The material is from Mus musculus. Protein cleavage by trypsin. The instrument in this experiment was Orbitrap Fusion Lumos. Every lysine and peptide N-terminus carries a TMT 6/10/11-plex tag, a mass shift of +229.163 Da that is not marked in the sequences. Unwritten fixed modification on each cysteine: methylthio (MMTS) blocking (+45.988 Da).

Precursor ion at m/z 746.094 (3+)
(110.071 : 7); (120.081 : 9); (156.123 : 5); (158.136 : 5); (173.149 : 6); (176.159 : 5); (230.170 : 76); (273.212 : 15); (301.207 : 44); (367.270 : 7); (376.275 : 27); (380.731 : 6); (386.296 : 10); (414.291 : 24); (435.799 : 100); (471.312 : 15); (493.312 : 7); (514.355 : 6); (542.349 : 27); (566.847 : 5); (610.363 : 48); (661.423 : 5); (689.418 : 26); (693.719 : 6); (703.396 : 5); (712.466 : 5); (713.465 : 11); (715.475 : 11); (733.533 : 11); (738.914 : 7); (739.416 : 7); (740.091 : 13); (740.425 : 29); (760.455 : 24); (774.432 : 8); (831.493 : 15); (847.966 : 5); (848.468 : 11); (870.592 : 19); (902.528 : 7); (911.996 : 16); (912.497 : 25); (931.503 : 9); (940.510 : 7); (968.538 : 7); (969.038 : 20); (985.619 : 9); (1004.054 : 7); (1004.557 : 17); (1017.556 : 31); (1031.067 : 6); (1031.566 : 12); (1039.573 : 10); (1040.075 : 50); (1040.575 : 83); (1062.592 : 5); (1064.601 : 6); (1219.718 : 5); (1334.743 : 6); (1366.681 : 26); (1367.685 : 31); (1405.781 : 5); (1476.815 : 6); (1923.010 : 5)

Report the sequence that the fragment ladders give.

The neutral mass of the precursor (m/z 746.094, 3+) is 2235.260 Da.

y ions read from the C-terminal end; the starting point is water plus a proton (19.018):
y1 376.275: +357.257 = K(+229.16)
y2 733.533: +357.258 = K(+229.16)
y3 870.592: +137.059 = H
y4 985.619: +115.027 = D
y6 1219.718: +234.099 = possibly A + Y, or F + S, or H + P
y7 1334.743: +115.025 = D
y8 1405.781: +71.038 = A
y9 1476.815: +71.034 = A
Gap from the last y ion to MH+: 759.45 = a gap, left open

b ions read from the N-terminal end; the starting point is a proton (1.007):
b1 301.207: +300.200 = A with the terminal +229.16
b2 414.291: +113.084 = L/I
b3 471.312: +57.021 = G
b4 542.349: +71.037 = A
b5 689.418: +147.069 = F
b6 760.455: +71.037 = A
b7 831.493: +71.038 = A
b8 902.528: +71.035 = A
b9 1017.556: +115.028 = D
b ion 1366.681: +349.125 = possibly W + Y
Last b ion to MH+ minus water: 851.58 = a gap, left open

Combined: ALGAFAAAD[gap 234.099]DHKK. These steps give only the mass of each gap. Any L could be I.

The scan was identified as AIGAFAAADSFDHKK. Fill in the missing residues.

The gap of 234.099 is SF, calculated 234.100.
Its calculated mass is 2235.262 Da, and the precursor gives 2235.260.

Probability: 0.99
Fragment assignments: 376.275: y1 | 733.533: y2 | 367.270: y2^2+ | 870.592: y3 | 435.799: y3^2+ | 985.619: y4 | 493.312: y4^2+ | 566.847: y5^2+ | 1219.718: y6 | 610.363: y6^2+ | 1334.743: y7 | 1405.781: y8 | 703.396: y8^2+ | 1476.815: y9 | 738.914: y9^2+ | 774.432: y10^2+ | 847.966: y11^2+ | 911.996: y13^2+ | 968.538: y14^2+ | 301.207: b1 | 414.291: b2 | 471.312: b3 | 542.349: b4 | 689.418: b5 | 760.455: b6 | 831.493: b7 | 902.528: b8 | 1017.556: b9 | 1366.681: b12 | 273.212: a1 | 386.296: a2 | 514.355: a4 | 661.423: a5 | 740.091: prec-H2O^3+ | 740.425: prec-NH3^3+ | 110.071: imm. H | 120.081: imm. F | 230.170: tag ion | 739.416: y9^2+ iso1 | 912.497: y13^2+ iso1 | 1367.685: b12 iso1